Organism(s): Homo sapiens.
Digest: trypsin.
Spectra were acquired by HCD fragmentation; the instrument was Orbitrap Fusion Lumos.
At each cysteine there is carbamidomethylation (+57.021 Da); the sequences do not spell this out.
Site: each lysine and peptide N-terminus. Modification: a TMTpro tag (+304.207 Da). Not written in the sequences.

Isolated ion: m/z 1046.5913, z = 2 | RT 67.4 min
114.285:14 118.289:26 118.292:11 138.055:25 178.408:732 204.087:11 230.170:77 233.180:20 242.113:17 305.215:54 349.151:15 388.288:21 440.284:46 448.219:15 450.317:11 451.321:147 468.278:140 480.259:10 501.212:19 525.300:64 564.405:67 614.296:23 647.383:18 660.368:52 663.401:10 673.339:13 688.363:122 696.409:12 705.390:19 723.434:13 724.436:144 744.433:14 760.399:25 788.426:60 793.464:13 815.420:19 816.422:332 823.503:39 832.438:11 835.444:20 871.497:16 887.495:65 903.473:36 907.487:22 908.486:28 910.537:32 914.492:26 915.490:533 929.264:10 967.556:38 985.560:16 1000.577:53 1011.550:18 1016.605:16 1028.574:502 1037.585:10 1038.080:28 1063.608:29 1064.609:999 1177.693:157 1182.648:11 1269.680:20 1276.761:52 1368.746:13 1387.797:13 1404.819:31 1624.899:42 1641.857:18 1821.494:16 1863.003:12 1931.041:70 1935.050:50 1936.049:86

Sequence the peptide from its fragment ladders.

The precursor m/z of 1046.5913 at charge 2+ translates to a neutral mass of 2091.168 Da.

y-ion ladder, read starting at the C-terminus, from H2O plus a proton (19.018):
y1 451.321: +432.303 = K(+304.21)
y2 564.405: +113.084 = L/I
y3 724.436: +160.031 = C(+57.02)
y4 823.503: +99.067 = V
y5 910.537: +87.034 = S
y6 967.556: +57.019 = G
y7 1064.609: +97.053 = P
y8 1177.693: +113.084 = L/I
y9 1276.761: +99.068 = V
y10 1404.819: +128.058 = Q
y12 1624.899: +220.080 = tentatively G + Y, order unknown
Taking the last y ion from MH+ leaves 467.28 = Y with the terminal +304.21

From the N-terminus, the b series, with one proton (1.007) as its origin:
b1 468.278: +467.271 = Y with the terminal +304.21
b2 525.300: +57.022 = G
b3 688.363: +163.063 = Y
b4 816.422: +128.059 = Q
b5 915.490: +99.068 = V
b6 1028.574: +113.084 = L/I
b8 1182.648: +154.074 = tentatively G + P, order unknown
b9 1269.680: +87.032 = S
b10 1368.746: +99.066 = V
b12 1641.857: +273.111 = tentatively C(+57.02) + L/I, or S + W, order unknown
Step from the last b ion to MH+ less water: 432.31 = K(+304.21)

Answer: the peptide is YGYQVIPGSVCLK, with calculated mass 2091.168 Da. Telling L from I takes more than these masses.

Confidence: 99%
Fragment assignments: 242.113 is int. PGS, 305.215 is whole tag, 349.151 is int. GYQ, 440.284 is a1, 448.219 is int. GYQV, 451.321 is y1, 468.278 is b1, 501.212 is int. PGSVC, 525.300 is b2, 564.405 is y2, 614.296 is int. PGSVCL, 660.368 is a3, 688.363 is b3, 724.436 is y3, 788.426 is a4, 816.422 is b4, 823.503 is y4, 887.495 is a5, 910.537 is y5, 915.490 is b5, 967.556 is y6, 1000.577 is a6, 1011.550 is b6-NH3, 1028.574 is b6, 1037.585 is precursor-H2O++, 1038.080 is precursor-NH3++, 1064.609 is y7, 1177.693 is y8, 1182.648 is b8, 1269.680 is b9, 1276.761 is y9, 1368.746 is b10, 1387.797 is y10-NH3, 1404.819 is y10, 1624.899 is y12, 1641.857 is b12